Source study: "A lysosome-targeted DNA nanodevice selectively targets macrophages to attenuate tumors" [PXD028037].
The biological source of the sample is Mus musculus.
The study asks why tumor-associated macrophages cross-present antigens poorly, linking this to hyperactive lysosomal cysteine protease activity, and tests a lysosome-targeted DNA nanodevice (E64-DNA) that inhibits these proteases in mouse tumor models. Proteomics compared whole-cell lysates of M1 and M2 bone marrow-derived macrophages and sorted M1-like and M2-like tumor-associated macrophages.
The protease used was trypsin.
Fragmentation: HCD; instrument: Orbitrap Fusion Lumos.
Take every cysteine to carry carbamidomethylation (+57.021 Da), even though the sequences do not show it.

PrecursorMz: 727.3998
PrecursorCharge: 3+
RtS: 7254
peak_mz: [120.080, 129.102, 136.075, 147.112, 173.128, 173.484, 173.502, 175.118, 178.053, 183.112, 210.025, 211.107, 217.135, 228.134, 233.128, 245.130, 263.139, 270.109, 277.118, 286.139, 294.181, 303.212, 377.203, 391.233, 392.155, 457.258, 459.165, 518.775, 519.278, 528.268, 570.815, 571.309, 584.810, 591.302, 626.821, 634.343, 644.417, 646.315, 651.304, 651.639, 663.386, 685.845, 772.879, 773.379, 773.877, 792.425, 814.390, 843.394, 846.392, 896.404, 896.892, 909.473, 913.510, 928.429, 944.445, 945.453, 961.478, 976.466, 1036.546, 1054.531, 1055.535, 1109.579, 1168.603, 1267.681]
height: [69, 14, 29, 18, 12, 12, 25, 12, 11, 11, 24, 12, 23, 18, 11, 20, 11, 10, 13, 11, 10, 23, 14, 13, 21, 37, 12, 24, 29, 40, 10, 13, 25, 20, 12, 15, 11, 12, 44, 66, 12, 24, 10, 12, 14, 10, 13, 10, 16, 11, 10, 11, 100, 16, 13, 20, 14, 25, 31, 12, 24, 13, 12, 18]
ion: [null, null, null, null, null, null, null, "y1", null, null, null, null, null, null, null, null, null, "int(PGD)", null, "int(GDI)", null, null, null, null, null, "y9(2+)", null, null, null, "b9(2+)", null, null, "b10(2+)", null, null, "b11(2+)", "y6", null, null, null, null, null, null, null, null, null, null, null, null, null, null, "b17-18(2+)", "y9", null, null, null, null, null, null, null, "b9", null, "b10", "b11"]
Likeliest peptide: KWRPVASDDIVPGDIVSIGR
Confidence: 0.90
Modifications: none
Mass error: +1.2 ppm
Organism: Mus musculus
Precursor neutral mass: 2179.178 Da